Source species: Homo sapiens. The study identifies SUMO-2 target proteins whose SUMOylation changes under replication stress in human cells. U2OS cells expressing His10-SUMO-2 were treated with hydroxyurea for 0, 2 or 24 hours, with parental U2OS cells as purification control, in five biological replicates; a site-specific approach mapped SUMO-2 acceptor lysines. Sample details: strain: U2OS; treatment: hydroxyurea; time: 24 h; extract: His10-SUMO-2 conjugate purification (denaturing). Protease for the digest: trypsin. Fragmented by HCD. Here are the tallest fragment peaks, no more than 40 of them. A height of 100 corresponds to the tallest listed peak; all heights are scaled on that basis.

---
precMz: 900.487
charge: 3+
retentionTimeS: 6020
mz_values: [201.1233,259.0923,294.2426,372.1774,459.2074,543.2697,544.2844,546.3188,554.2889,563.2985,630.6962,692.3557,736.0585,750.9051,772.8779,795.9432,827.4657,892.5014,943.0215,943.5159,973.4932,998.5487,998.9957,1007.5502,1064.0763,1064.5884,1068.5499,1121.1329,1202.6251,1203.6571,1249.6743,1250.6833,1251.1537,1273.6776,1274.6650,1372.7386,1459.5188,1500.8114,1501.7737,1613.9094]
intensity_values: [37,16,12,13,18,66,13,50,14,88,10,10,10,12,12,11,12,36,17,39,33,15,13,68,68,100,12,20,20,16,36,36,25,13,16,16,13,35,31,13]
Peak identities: 1064.08 [y19++]; 1007.55 [y18++]; 943.52 [y17++ M+1]; 201.12 [b2]; 1249.67 [y22++]; 892.50 [y16++]; 1500.81 [y13]; 973.49 [y8]; 1202.63 [y10]; 459.21 [b4]; 943.02 [y17++]; 259.09 [EE internal]; 1372.74 [y12]; 998.55 [y18-H2O++]; 554.29 [b5-H2O]; 1613.91 [y14]; 372.18 [EEL internal]; 1273.68 [y11]; 750.91 [y13++]
Proposed peptides:
1) TVEELLETGLIQVATKEEELNAIR at M+1 (confidence 90%)
Mods: none
Chemical formula: C117H200N30O42
Theoretical neutral mass: 2697.4436 Da
Backbone bonds with an ion: 12 of 23
From protein: Kinectin (KTN1, Q86UP2)
Taxon: Homo sapiens